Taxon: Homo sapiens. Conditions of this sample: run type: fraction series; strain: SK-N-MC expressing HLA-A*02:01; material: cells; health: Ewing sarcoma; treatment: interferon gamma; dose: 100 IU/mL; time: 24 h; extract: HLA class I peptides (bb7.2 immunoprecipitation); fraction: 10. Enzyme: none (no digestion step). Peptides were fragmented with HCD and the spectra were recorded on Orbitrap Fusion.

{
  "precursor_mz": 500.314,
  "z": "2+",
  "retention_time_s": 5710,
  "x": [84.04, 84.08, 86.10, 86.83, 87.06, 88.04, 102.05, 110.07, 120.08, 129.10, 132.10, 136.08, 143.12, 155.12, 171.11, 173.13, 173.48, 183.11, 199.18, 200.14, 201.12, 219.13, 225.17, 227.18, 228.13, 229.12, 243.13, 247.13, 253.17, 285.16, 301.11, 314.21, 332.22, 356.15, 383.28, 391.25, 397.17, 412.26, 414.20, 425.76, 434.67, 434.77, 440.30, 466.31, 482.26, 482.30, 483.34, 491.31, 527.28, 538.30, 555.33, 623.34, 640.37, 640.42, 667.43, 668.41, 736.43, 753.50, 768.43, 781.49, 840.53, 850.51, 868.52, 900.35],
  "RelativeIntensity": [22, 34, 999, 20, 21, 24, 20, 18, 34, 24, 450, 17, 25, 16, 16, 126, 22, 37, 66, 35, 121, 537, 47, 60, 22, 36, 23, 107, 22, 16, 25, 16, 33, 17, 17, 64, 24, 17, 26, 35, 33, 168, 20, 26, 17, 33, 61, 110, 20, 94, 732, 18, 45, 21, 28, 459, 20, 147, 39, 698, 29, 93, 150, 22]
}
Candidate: RLLGDILSL (probable, 85%); AVRLDLISI (unlikely, 15%)
The evidence is split between these peptides.
Formula: C45H82N12O13
Calculated monoisotopic mass: 998.6124 Da
Intensity explained: 82%
Bonds covered: 6 of 8
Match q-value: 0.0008
Protein match: Mitochondrial carrier homolog 2 (MTCH2, Q9Y6C9)
Residues: 185-193
Measured neutral mass: 998.613 Da
Assignments (top candidate): {"132.10": "y1", "219.13": "y2", "332.22": "y3", "383.28": "b3", "440.30": "b4", "555.33": "b5", "668.41": "b6", "781.49": "b7", "391.25": "b7²⁺", "868.52": "b8", "434.77": "b8²⁺", "201.12": "y2-H2O", "314.21": "y3-H2O", "253.17": "b2-NH3", "538.30": "b5-NH3", "850.51": "b8-H2O", "425.76": "b8-H2O²⁺", "640.42": "a6", "753.50": "a7", "840.53": "a8", "491.31": "prec-H2O²⁺", "143.12": "int LG-CO", "171.11": "int LG", "199.18": "int LL-CO", "227.18": "int LL", "229.12": "int DI", "86.10": "L/I immonium", "88.04": "D immonium"}